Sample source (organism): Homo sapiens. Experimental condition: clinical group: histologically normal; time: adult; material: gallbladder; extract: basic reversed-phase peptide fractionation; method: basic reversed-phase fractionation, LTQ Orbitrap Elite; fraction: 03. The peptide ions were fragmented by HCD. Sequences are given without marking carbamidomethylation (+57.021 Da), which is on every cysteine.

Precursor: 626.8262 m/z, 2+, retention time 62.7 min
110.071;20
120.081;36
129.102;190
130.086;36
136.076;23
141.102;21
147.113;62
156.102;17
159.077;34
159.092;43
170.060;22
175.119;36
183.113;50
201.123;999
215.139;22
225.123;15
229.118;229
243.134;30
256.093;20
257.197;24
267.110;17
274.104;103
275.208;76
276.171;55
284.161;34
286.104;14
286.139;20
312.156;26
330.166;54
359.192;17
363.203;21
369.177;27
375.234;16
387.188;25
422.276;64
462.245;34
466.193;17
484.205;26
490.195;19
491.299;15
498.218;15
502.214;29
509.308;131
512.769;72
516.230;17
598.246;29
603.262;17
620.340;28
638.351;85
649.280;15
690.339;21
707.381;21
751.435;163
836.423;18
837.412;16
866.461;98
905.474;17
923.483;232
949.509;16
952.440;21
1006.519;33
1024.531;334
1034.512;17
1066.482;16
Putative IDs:
#1 DLTGDLESFKK (very high)
Modified residues: none
Monoisotopic mass: 1251.6347 Da
Share of listed intensity explained: 85%
Bonds covered: 9 of 10
Source protein: Rho GDP-dissociation inhibitor 1 (ARHGDIA, P52565)
Protein positions: 89-99
Protein's organism: Homo sapiens
Precursor neutral mass: 1251.638 Da
Residues the ladder does not order: D1-L2
Ion assignments: [(120.081, "Imm-F"), (129.102, "y1-H2O+"), (130.086, "y1-NH3+"), (147.113, "y1+"), (159.077, "int TG"), (201.123, "a2+"), (215.139, "int LT"), (225.123, "int LE-H2O"), (229.118, "b2+"), (243.134, "int LE"), (256.093, "int TGD-H2O"), (257.197, "y2-H2O+"), (274.104, "int TGD"), (275.208, "y2+"), (276.171, "int FK"), (286.139, "int GDL"), (312.156, "b3-H2O+"), (330.166, "b3+"), (359.192, "a4+"), (363.203, "int SFK"), (369.177, "b4-H2O+"), (387.188, "b4+"), (422.276, "y3+"), (462.245, "y8++"), (484.205, "b5-H2O+"), (491.299, "y4-H2O+"), (502.214, "b5+"), (509.308, "y4+"), (512.769, "y9++"), (620.340, "y5-H2O+"), (638.351, "y5+"), (751.435, "y6+"), (866.461, "y7+"), (905.474, "y8-H2O+"), (923.483, "y8+"), (1006.519, "y9-H2O+"), (1024.531, "y9+")]